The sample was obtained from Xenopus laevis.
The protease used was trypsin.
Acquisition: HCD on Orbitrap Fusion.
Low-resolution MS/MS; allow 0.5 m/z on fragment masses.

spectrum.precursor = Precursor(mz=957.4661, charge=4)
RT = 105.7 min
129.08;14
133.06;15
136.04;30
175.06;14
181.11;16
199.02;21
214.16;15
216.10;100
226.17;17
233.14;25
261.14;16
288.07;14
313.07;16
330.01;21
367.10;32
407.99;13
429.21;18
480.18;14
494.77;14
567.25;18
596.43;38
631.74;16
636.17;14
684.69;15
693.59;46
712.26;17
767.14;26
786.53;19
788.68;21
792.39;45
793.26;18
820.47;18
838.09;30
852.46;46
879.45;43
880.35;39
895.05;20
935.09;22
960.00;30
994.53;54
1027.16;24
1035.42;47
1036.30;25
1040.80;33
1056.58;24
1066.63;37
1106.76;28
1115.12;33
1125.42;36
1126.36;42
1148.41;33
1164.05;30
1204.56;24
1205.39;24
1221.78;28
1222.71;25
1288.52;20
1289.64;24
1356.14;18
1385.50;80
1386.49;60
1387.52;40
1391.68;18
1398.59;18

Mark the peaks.
129.08 is y1-H2O+, 136.04 is imm Y, 199.02 is b2-NH3+, 216.10 is b2+, 313.07 is b3-NH3+, 330.01 is b3+, 367.10 is y3+, 429.21 is b4+, 480.18 is y4+, 567.25 is y5+, 693.59 is y12++, 767.14 is y13++, 792.39 is y7+, 793.26 is y7+ isotope, 820.47 is b7+, 879.45 is y8+, 994.53 is y9+, 1040.80 is y26+++, 1066.63 is b18++, 1125.42 is y10+, 1148.41 is b19++, 1221.78 is b20++, 1288.52 is y11+, 1385.50 is y12+, 1386.49 is y12+ isotope

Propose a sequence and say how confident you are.
SQNVYDILLTTDRAHYIQYFPYMDSPQSIGYK
Reliability: secure

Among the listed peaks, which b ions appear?
b2, b3, b4, b7, b18, b19 and b20.

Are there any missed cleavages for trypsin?
1, namely after R13.

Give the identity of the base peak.
For m/z 216.10, the assignment is b2+: the first 2 residues (SQ), charge 1+.

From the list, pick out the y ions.
y3, y4, y5, y7, y8, y9, y10, y11, y12, y13 and y26.